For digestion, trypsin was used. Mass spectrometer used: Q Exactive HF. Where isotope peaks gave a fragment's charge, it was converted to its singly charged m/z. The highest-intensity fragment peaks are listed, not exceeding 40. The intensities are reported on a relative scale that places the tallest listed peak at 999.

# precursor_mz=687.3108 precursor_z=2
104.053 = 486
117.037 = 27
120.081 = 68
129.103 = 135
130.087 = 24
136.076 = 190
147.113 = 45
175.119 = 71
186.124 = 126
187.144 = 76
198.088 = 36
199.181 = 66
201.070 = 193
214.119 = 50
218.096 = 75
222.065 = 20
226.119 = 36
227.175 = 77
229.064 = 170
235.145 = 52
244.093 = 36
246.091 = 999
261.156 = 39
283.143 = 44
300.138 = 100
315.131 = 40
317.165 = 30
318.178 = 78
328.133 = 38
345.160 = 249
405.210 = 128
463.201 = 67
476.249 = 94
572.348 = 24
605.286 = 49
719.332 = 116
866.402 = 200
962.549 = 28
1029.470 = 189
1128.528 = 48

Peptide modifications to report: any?
No.

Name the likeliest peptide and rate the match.
1. MNVYFNEASGNK (very strong)

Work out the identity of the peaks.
{"y1": 147.113, "y2": 261.156, "y3": 318.178, "y4": 405.210, "y5": 476.249, "y6": 605.286, "y7": 719.332, "y8": 866.402, "y9": 1029.470, "y10": 1128.528, "b2": 246.091, "b3": 345.160, "y1-18": 129.103, "y1-17": 130.087, "b2-17": 229.064, "b3-17": 328.133, "a2": 218.096, "a3": 317.165, "internal-NV-28": 186.124, "internal-NV": 214.119, "internal-NE": 244.093, "internal-NEA": 315.131, "imm(M)": 104.053, "imm(F)": 120.081, "imm(Y)": 136.076}

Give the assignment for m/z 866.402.
m/z 866.402 is assigned as y8, that is, the last 8 residues (FNEASGNK), charge 1+.

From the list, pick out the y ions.
y1, y2, y3, y4, y5, y6, y7, y8, y9 and y10.

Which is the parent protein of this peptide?
Tubulin beta chain (SMACR_00640, A0A8S8ZB69), residues 1 to 12.